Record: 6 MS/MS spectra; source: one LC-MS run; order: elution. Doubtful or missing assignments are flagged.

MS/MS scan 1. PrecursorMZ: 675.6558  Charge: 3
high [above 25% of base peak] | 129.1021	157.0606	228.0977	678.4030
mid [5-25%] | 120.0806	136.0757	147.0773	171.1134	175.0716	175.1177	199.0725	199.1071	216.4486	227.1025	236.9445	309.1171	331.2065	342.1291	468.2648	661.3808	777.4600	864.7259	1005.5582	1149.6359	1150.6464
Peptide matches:
1) SSASPEDSDGSEVVPLHGVR (90%)
PTMs: none | Error: +0.4 ppm | Intensity explained: 71% | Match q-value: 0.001 | Protein match: Vacuolar membrane protease (AFUA_1G05960, Q4WJH4)
Assignments:
- y1, 175.1177
- y3, 331.2065
- y4, 468.2648
- y6, 678.4030
- y7, 777.4600
- y9, 1005.5582
- y11, 1149.6359
- b2, 175.0716
- y6-NH3, 661.3808
- b2-H2O, 157.0606
- b3-H2O, 228.0977
- a2, 147.0773
- internal PE-CO, 199.1071
- internal PE, 227.1025
- internal PED, 342.1291
- y11 iso1, 1150.6464

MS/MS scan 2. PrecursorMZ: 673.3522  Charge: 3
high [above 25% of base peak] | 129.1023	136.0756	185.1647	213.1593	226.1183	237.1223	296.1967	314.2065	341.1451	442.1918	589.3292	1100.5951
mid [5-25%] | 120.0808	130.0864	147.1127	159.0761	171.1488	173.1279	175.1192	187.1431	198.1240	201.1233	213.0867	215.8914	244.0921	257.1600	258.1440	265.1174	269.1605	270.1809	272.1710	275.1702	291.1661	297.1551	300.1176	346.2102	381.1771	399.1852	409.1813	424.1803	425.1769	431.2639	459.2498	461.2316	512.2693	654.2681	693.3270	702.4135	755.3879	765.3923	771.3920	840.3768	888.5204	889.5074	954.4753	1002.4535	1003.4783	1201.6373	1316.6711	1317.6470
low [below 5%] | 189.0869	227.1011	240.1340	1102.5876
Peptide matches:
1) KLDMDTITALVKGYMYR (40%)
Assignments:
- y1, 175.1192
- y9, 1100.5951
- b10, 1102.5876
- b11, 1201.6373
- immonium Y, 136.0756

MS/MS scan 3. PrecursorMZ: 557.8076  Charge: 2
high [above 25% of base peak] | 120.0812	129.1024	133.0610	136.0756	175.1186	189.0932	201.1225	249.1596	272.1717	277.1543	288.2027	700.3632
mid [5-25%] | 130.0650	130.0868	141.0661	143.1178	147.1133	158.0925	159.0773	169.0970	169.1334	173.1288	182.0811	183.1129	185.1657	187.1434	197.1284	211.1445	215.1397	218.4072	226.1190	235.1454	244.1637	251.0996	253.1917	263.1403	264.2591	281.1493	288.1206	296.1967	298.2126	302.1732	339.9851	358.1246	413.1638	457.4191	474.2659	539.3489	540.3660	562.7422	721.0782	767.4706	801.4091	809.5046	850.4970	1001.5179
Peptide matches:
1) ISLTPEADLR (98%)
PTMs: none | Error: -2.1 ppm | Intensity explained: 29% | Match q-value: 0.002
Assignments:
- y1, 175.1186
- y2, 288.2027
- y4, 474.2659
- y6, 700.3632
- y7, 801.4091
- y9, 1001.5179
- b2, 201.1225
- y1-NH3, 158.0925
- b2-H2O, 183.1129
- b3-H2O, 296.1967
- a2, 173.1288
- internal SLT, 302.1732
- internal PEAD, 413.1638

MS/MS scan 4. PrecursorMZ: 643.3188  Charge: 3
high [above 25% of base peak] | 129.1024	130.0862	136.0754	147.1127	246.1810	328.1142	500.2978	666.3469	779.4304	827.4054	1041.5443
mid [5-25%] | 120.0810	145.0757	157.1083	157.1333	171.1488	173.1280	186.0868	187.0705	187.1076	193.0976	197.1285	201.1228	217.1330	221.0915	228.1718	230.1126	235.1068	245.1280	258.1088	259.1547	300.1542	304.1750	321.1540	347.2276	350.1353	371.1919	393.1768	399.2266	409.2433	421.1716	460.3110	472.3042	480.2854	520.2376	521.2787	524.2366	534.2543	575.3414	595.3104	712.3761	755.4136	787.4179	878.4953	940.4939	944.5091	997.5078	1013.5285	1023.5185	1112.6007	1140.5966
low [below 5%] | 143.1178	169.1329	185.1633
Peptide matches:
1) GYTQGGSNADVVLADAYVK (99%)
PTMs: none | Error: +1.2 ppm | Intensity explained: 44% | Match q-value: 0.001 | Protein match: Alpha-1,2-mannosidase family protein, putative (AFUA_1G10790, Q4WT26)
Assignments:
- y1, 147.1127
- y2, 246.1810
- y3, 409.2433
- y4, 480.2854
- y5, 595.3104
- y6, 666.3469
- y7, 779.4304
- y8, 878.4953
- b2, 221.0915
- y1-H2O, 129.1024
- y1-NH3, 130.0862
- y2-H2O, 228.1718
- a2, 193.0976
- internal ADA, 258.1088
- internal LAD, 300.1542
- internal DAY, 350.1353
- internal LADA, 371.1919
- internal YTQ, 393.1768
- internal VLAD, 399.2266
- internal ADAY, 421.1716
- immonium Y, 136.0754

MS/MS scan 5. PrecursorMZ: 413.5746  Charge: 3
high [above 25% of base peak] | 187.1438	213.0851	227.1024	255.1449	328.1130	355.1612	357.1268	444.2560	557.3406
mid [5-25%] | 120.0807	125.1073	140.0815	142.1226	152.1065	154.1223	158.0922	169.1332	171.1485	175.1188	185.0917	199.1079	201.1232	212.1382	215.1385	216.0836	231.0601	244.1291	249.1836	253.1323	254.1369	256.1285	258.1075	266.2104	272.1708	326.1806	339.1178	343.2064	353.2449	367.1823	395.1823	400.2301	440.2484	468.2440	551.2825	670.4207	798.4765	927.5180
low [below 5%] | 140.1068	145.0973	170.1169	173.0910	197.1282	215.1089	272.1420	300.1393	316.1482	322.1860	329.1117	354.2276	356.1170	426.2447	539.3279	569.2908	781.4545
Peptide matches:
1) [Acetyl]-VGPTATLTPLAR (75%)
Assignments:
- y1, 175.1188
- y5, 557.3406
- y6, 670.4207
- b2, 199.1079
- b5, 468.2440
- b6, 569.2908
- y1-NH3, 158.0922
- y5-H2O, 539.3279
- b6-H2O, 551.2825
- a5, 440.2484

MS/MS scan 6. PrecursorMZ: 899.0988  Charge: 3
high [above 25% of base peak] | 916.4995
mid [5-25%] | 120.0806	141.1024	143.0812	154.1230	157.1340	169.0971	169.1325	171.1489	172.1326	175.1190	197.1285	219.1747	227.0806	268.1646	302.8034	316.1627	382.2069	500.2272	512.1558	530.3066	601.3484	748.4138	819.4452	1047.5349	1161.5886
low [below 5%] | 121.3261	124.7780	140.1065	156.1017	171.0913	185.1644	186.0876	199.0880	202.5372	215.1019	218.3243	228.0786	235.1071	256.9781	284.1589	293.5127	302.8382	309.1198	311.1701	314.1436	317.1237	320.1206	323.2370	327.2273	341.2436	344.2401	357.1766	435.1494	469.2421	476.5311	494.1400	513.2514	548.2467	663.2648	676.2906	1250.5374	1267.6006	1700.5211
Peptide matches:
1) AAVDGFDLDFESPVANMPAFANQLR (90%)
PTMs: none | Error: -0.1 ppm | Intensity explained: 48% | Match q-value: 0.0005 | Protein match: chitinase (AFUA_7G05140, Q4WGI4)
Assignments:
- y1, 175.1190
- y4, 530.3066
- y5, 601.3484
- y6, 748.4138
- y7, 819.4452
- y8, 916.4995
- y9, 1047.5349
- y10, 1161.5886
- b2, 143.0812
- b4, 357.1766
- b7, 676.2906
- internal PVA, 268.1646
- internal SPV, 284.1589
- internal ANQ, 314.1436
- internal PAF, 316.1627
- internal PVAN, 382.2069
- internal DGFD, 435.1494
- internal PVANM, 513.2514
- immonium F, 120.0806

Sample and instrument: Trypsin shaving of the conidial surface of four Aspergillus species (A. fumigatus, A. fischeri, A. oerlinghausenensis, A. lentulus) in resting and swollen (4 h germinated) conidia. The aim is to find surface proteins unique to A. fumigatus. Three biological replicates per species. Conditions of this sample: material: conidial surface peptides (trypsin shaving); medium: potato dextrose agar. The proteins underwent trypsin digestion. MS/MS acquired on Q Exactive HF.